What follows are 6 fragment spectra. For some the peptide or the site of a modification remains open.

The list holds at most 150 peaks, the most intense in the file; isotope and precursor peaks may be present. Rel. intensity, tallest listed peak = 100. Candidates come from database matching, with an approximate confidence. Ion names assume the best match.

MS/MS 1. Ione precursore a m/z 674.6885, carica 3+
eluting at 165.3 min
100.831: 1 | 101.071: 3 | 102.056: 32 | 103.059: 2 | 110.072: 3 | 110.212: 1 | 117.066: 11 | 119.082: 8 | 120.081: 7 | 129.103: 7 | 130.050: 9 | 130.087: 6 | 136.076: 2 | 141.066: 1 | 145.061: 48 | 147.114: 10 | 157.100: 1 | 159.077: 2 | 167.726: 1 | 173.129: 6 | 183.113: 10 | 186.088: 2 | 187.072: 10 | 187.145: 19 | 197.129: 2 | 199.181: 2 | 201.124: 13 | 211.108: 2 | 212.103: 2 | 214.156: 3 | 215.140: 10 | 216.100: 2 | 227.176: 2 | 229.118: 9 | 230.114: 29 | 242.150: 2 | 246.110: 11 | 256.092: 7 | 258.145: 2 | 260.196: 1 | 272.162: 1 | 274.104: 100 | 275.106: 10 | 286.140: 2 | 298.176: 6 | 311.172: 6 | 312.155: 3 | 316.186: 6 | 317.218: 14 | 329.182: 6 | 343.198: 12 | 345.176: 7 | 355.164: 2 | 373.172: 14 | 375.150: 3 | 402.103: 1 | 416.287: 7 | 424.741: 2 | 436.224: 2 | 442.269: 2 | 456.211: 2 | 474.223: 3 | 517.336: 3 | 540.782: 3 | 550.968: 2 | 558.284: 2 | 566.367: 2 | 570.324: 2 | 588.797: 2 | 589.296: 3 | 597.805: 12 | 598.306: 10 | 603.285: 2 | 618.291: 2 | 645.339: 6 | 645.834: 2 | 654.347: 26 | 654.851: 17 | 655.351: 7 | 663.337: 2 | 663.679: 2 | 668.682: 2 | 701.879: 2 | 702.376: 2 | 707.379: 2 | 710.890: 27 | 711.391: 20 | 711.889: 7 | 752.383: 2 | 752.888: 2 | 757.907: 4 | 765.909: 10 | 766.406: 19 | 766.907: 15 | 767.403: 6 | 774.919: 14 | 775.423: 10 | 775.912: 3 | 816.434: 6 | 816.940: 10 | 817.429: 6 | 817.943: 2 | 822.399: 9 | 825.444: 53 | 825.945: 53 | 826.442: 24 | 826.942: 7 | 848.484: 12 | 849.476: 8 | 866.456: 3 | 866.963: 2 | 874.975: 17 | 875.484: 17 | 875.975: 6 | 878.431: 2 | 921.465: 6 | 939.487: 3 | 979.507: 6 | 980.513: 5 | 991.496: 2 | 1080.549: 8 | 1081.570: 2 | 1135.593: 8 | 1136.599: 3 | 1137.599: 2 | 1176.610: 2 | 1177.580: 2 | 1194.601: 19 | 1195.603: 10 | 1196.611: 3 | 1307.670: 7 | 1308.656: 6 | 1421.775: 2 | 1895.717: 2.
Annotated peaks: y1 +K 147.114 | y2 +L 260.196 | y3 +G 317.218 | y4 +V 416.287 | y5 +T 517.336 | y8 +GHH 848.484 | y8(2+) 424.741 | y9 +M 979.507 | y10 +T 1080.549 | y10(2+) 540.782 | y11 +N 1194.601 | y11(2+) 597.805 | y12 +L 1307.670 | y12(2+) 654.347 | y13(2+) +L 710.890 | y14(2+) +Q 774.919 | y15(2+) +T 825.444 | y16(2+) +V 874.975 | y17(2+) +E 939.487 | b2 +SG 145.061 | b3 +E 274.104 | b4 +V 373.172 | b5 +T 474.223 | y1-H2O 129.103 | y1-NH3 130.087 | y11-H2O 1176.610 | y11-NH3 1177.580 | y11-H2O(2+) 588.797 | y11-NH3(2+) 589.296 | y12-H2O(2+) 645.339 | y13-H2O(2+) 701.879 | y14-H2O(2+) 765.909 | y14-NH3(2+) 766.406 | y15-H2O(2+) 816.434 | y15-NH3(2+) 816.940 | y16-NH3(2+) 866.456 | b3-H2O 256.092 | b4-H2O 355.164 | b5-H2O 456.211 | a2 117.066 | a3 246.110 | a4 345.176 | parent-H2O(3+) 668.682 | internal GE-CO 159.077 | internal VT-CO 173.129 | internal VT-H2O 183.113 | internal GE 187.072 | internal LL-CO 199.181 | internal VT 201.124 | internal EV-H2O 211.108 | internal TQ-H2O 212.103 | internal QL-CO 214.156 | internal NT 216.100 | internal LL 227.176 | internal EV 229.118 | internal TQ 230.114 | internal QL 242.150 | internal TVG 258.145 | internal GEV 286.140 | internal VTQ-H2O 311.172 | internal VTQ 329.182 | internal TQL 343.198 | internal VTQL 442.269 | immonium Q 101.071 | immonium E 102.056 | immonium H 110.072 | immonium E+i 103.059 | b3+i 275.106 | y11(2+)+i 598.306 | y12(2+)+i 654.851 | y12(2+)+2i 655.351 | y13-H2O(2+)+i 702.376 | y13(2+)+i 711.391 | y13(2+)+2i 711.889 | y14-NH3(2+)+i 766.907 | y14-NH3(2+)+2i 767.403 | y14(2+)+i 775.423 | y15(2+)+i 825.945 | y15(2+)+2i 826.442 | y15(2+)+3i 826.942 | y16-NH3(2+)+i 866.963 | y16(2+)+i 875.484 | y9+i 980.513 | y11+i 1195.603 | y11+2i 1196.611
Possible peptides:
1. SGEVTQLLNTMGHHTVGLK | 99%

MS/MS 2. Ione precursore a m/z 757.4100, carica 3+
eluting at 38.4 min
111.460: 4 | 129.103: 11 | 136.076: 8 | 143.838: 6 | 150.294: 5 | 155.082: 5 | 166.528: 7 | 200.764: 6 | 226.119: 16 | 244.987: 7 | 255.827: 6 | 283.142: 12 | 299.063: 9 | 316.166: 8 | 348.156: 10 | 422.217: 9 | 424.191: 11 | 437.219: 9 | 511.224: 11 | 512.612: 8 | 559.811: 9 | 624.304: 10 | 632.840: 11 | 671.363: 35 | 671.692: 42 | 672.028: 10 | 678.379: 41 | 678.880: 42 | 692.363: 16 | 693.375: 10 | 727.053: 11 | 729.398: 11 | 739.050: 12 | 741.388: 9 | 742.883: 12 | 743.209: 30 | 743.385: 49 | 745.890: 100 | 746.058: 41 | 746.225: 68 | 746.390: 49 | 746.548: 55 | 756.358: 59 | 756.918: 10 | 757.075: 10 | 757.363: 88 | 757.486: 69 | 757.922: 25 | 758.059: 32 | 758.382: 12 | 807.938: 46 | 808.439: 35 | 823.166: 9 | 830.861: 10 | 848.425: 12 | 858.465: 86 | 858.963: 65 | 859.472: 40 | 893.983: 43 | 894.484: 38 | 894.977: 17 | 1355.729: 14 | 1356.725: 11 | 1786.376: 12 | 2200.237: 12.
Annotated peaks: y11(2+) 678.880 | y12(2+) +E 743.385 | y1-H2O 129.103
Possible peptides:
1. EILKATEEKKFNM[+15.9949]IADFVK | 60%
2. VTGPQATTGTPLVTMRPASQAGK as its M+1 isotope | 15%
3. anything else | 25%

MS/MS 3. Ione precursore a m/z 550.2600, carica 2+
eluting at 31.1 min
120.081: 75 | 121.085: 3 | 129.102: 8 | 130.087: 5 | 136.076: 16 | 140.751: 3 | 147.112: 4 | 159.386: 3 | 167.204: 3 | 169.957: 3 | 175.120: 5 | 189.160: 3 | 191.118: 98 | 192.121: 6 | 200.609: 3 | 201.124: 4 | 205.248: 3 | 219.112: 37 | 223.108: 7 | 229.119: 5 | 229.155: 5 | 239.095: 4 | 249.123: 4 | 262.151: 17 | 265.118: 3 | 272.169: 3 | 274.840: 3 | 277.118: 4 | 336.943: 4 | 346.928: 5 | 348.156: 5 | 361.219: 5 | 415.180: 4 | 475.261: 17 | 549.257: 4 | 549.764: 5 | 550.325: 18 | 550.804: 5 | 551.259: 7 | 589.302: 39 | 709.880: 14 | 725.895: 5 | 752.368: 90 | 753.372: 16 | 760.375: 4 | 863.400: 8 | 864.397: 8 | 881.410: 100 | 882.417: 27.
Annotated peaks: y1 +R 175.120 | y2 +S 262.151 | y3 +V 361.219 | y4 +N 475.261 | y5 +N 589.302 | y6 +Y 752.368 | y7 +E 881.410 | b2 +AF 219.112 | b3 +E 348.156 | y7-H2O 863.400 | a2 191.118 | internal FE-CO 249.123 | internal FE 277.118 | immonium F 120.081 | immonium Y 136.076 | immonium F+i 121.085 | a2+i 192.121 | y6+i 753.372 | y7-H2O+i 864.397 | y7+i 882.417
Possible peptides:
1. AFEYNNVSR | 99%

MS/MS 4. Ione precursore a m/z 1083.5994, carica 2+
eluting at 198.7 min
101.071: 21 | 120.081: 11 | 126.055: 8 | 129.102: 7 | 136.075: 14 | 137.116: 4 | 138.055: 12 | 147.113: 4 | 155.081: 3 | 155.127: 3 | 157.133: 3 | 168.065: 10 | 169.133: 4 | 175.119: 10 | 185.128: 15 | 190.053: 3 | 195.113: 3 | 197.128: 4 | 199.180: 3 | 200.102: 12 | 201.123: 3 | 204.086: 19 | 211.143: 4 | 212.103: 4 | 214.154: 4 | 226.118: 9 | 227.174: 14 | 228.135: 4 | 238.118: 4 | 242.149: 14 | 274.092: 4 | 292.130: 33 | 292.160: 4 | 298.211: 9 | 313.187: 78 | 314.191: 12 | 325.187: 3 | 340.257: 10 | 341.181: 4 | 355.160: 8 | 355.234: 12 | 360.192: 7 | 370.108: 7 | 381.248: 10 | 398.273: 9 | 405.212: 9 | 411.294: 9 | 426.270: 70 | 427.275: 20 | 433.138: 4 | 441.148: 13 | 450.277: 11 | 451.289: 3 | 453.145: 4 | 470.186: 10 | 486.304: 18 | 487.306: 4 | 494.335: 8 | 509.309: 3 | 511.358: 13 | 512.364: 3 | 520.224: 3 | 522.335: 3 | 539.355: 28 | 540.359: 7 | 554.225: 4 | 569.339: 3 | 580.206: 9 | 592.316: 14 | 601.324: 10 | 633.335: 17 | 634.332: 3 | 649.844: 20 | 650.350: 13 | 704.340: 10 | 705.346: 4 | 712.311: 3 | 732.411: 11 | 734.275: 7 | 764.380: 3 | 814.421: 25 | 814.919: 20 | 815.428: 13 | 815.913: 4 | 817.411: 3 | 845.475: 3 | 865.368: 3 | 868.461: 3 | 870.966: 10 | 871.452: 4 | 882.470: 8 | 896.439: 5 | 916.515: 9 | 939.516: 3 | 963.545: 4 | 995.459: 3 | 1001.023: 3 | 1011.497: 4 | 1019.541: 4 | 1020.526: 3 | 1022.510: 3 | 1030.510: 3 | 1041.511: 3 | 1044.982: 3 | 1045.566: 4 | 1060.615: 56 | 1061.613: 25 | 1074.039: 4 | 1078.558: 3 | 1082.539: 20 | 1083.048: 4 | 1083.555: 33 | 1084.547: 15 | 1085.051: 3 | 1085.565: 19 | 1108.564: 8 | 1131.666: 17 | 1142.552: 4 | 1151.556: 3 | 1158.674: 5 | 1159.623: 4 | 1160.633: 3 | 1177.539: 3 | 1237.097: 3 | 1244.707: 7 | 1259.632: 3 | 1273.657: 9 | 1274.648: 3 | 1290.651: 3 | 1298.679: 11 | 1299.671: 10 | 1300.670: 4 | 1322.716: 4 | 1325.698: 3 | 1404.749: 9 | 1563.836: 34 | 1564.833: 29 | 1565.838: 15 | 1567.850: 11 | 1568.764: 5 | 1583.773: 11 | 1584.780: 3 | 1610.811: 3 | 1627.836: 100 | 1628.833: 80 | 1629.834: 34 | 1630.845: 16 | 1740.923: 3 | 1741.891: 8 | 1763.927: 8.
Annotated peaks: y1 +R 175.119 | y4 +PTL 486.304 | y5 +M[+15.9949] 633.335 | y6 +V 732.411 | y7 +L 845.475 | y8 +A 916.515 | y9 +E 1045.566 | y10 +L 1158.674 | y14 1627.836 | y14(2+) 814.421 | y15 +L 1740.923 | y15(2+) 870.966 | b2 +IA 185.128 | b3 +Q 313.187 | b4 +L 426.270 | b5 +L 539.355 | y5-CH4SO 569.339 | y14-CH4SO 1563.836 | y14-NH3 1610.811 | b5-NH3 522.335 | a2 157.133 | a4 398.273 | a5 511.358 | internal PQE 355.160 | internal QLL 355.234 | internal LVM[+15.9949] 360.192 | internal PQED 470.186 | internal PQEDLE 712.311 | immonium Q 101.071 | b3+i 314.191 | b4+i 427.275 | y4+i 487.306 | a5+i 512.364 | b5+i 540.359 | y14(2+)+i 814.919 | y14-CH4SO+i 1564.833 | y14-CH4SO+2i 1565.838 | y14+i 1628.833 | y14+2i 1629.834 | y14+3i 1630.845
Possible peptides:
1. IAQLLPQEDLEALVM[+15.9949]PTLR | 99%

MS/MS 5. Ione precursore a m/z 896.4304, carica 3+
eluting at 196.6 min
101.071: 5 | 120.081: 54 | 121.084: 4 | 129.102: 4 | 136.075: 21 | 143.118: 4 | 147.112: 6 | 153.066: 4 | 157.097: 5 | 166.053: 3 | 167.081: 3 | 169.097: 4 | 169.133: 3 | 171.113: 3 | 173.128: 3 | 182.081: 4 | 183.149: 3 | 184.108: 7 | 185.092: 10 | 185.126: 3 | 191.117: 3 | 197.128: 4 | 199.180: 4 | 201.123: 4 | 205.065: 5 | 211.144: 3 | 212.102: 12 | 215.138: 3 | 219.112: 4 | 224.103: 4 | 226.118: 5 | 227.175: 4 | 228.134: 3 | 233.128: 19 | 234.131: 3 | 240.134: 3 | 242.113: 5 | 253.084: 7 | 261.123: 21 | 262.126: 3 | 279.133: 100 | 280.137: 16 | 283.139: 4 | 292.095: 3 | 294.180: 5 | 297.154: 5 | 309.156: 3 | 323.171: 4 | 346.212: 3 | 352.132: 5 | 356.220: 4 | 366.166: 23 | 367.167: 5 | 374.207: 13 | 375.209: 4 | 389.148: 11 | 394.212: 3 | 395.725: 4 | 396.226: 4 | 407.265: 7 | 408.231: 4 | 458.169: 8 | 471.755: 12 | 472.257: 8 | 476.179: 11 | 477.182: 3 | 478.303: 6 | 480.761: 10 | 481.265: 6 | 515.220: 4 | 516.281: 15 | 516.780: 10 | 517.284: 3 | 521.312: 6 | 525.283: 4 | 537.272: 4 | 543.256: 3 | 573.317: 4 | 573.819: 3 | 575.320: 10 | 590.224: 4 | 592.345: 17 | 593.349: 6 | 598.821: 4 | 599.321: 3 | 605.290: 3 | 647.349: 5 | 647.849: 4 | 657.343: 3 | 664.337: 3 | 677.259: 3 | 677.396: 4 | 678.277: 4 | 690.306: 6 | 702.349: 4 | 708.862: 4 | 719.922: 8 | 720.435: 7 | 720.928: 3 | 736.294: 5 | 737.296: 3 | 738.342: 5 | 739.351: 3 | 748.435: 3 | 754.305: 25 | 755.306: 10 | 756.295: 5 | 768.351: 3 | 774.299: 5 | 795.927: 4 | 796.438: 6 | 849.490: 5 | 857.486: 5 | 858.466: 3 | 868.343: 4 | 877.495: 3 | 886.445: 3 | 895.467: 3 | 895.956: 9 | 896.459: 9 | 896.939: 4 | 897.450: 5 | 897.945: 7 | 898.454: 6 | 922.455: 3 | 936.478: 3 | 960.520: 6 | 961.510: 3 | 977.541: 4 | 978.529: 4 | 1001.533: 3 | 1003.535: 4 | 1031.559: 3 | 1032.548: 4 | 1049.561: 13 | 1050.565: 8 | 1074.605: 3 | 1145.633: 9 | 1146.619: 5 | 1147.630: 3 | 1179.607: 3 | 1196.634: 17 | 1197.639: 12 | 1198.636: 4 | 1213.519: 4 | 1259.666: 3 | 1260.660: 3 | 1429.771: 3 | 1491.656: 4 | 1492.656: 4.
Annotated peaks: y1 +Y 182.081 | y2 +P 279.133 | y3 +S 366.166 | y7 754.305 | y8 +N 868.343 | y13 1491.656 | b2 +NP 212.102 | b3 +P 309.156 | b4 +V 408.231 | b5 +L 521.312 | b6 +A 592.345 | b10 978.529 | b11 +A 1049.561 | b12 +F 1196.634 | y2-H2O 261.123 | y7-CH4SO 690.306 | y7-H2O 736.294 | y11-H2O 1213.519 | b6-NH3 575.320 | b10-H2O 960.520 | b10-NH3 961.510 | b11-H2O 1031.559 | b11-NH3 1032.548 | b12-NH3 1179.607 | a2 184.108 | internal PS-CO 157.097 | internal PS-H2O 167.081 | internal AP 169.097 | internal PV-CO 169.133 | internal PS 185.092 | internal LA 185.126 | internal AF-CO 191.117 | internal PV 197.128 | internal GM[+15.9949] 205.065 | internal AF 219.112 | internal PSG-H2O 224.103 | internal PSG 242.113 | internal SGM[+15.9949] 292.095 | internal PPV 294.180 | internal PYL 374.207 | internal PSGM[+15.9949] 389.148 | internal PPVL 407.265 | internal PSGM[+15.9949]S 476.179 | internal PPVLA 478.303 | internal PYLY 537.272 | internal PTSTAF 605.290 | internal PYLYSN 738.342 | immonium F 120.081 | immonium Y 136.075 | immonium F+i 121.084 | y2-H2O+i 262.126 | y2+i 280.137 | y3+i 367.167 | internal PYL+i 375.209 | internal PSGM[+15.9949]S+i 477.182 | b6+i 593.349 | y7-H2O+i 737.296 | internal PYLYSN+i 739.351 | y7+i 755.306 | b11+i 1050.565 | b12+i 1197.639 | b12+2i 1198.636 | y13+i 1492.656
Possible peptides:
1. NPPVLAPTSTAFPYLYSNPSGM[+15.9949]SPY | 99%

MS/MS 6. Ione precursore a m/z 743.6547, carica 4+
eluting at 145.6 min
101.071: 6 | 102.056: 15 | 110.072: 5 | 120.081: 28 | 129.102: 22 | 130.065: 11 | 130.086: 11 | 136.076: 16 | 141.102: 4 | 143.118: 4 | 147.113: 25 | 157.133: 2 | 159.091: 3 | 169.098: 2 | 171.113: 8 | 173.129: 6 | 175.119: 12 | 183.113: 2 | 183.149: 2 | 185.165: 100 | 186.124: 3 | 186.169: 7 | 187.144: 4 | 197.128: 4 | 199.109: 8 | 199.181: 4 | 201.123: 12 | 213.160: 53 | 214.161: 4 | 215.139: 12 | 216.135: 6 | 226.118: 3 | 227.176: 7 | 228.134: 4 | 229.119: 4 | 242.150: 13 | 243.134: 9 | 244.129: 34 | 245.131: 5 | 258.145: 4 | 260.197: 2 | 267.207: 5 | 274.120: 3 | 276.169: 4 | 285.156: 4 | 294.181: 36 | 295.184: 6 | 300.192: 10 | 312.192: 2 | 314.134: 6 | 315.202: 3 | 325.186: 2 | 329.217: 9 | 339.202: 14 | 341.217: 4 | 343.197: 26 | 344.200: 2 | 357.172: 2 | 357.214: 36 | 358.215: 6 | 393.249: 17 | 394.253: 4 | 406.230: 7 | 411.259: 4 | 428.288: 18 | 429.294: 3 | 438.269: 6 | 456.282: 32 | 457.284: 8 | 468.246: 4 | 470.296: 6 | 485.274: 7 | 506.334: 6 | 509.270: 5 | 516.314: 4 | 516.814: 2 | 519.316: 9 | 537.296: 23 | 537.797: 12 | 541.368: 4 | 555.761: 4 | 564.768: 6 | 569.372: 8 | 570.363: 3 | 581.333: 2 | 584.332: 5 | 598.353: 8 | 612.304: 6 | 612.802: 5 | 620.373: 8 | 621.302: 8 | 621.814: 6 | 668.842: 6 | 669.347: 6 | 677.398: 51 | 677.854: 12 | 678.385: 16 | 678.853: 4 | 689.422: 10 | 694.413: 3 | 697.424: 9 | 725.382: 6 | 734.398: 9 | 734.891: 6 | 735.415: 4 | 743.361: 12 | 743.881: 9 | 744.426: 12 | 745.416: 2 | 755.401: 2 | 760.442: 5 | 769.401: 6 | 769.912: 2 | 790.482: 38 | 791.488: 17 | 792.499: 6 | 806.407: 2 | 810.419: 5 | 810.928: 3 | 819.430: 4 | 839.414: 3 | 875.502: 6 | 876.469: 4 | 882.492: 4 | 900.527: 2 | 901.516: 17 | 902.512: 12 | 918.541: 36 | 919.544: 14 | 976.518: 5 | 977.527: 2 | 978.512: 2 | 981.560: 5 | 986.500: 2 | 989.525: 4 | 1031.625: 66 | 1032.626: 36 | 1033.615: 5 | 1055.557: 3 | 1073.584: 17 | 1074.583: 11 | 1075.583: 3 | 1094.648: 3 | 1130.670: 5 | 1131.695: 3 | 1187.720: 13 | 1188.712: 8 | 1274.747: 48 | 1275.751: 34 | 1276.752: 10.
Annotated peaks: y1 +K 147.113 | y2 +F 294.181 | y3 +V 393.249 | y3(2+) 197.128 | y4 +I 506.334 | y5 +N 620.373 | y6 +G 677.398 | y6(2+) 339.202 | y7 +L 790.482 | y8 +Q 918.541 | y9 +L 1031.625 | y9(2+) 516.314 | y11 +GV 1187.720 | y12 +S 1274.747 | y13(2+) +I 694.413 | y1-H2O 129.102 | y1-NH3 130.086 | y2-H2O 276.169 | y8-NH3 901.516 | internal SGV-H2O 226.118 | internal SGV 244.129 | internal ISG 258.145 | internal LGN 285.156 | internal VIS 300.192 | internal VLQ 341.217 | internal VISG 357.214 | immonium Q 101.071 | immonium E 102.056 | immonium F 120.081 | internal SGV+i 245.131 | y2+i 295.184 | internal VISG+i 358.215 | y3+i 394.253 | y9(2+)+i 516.814 | y7+i 791.488 | y7+2i 792.499 | y8-NH3+i 902.512 | y8+i 919.544 | y9+i 1032.626 | y12+i 1275.751 | y12+2i 1276.752
Possible peptides:
1. MGIPEEEQ[+0.9840]MGLLRVISGVLQLGNIVFK | 70%
2. MGIPEEEQMGLLRVISGVLQLGNIVFK as its M+1 isotope | 20%
The 1 Da shift has two readings: isotope or deamidation.

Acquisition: The sample under study is from Homo sapiens. The fragments were produced by HCD.